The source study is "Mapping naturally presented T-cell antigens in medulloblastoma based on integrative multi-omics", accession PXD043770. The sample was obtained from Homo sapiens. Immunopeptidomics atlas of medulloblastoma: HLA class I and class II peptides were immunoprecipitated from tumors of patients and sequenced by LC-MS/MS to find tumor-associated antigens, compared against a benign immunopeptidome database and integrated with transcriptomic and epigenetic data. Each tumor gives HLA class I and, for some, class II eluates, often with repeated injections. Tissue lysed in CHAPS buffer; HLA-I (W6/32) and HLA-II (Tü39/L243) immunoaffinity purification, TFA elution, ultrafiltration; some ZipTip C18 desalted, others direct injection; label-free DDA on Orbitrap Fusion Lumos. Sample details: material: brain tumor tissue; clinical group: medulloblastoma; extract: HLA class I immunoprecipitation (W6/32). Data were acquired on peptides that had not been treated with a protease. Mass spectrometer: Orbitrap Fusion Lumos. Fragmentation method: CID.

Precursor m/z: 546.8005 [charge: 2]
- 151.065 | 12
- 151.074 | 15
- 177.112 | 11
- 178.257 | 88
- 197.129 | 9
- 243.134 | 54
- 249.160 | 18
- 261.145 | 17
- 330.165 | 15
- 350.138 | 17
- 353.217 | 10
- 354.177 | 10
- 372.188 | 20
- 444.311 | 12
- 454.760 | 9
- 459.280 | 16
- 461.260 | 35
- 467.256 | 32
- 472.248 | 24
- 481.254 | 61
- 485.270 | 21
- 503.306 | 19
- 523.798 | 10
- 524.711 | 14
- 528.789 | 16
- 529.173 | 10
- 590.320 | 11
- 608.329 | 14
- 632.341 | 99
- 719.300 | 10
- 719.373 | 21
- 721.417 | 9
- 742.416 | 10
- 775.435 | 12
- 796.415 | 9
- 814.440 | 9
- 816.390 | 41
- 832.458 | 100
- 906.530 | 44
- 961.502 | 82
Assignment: GEGKLFSLEL
Certainty: high, 99%
Mods: none; Explained intensity: 62%; Bond coverage: 7 of 9; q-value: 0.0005; Species: Homo sapiens; Neutral mass: 1091.586 Da; Residues the ladder does not order: G1-E2, G3-K4
Fragment annotation: 243.13: y2-H2O, 261.15: y2, 330.17: internal SLE, 354.18: b4-H2O, 372.19: b4, 461.26: y4, 472.25: b9-H2O++, 481.25: b9++, 485.27: b5, 590.32: y5-H2O, 608.33: y5, 632.34: b6, 719.37: b7, 721.42: y6, 814.44: b8-H2O, 832.46: b8, 906.53: y8, 961.50: b9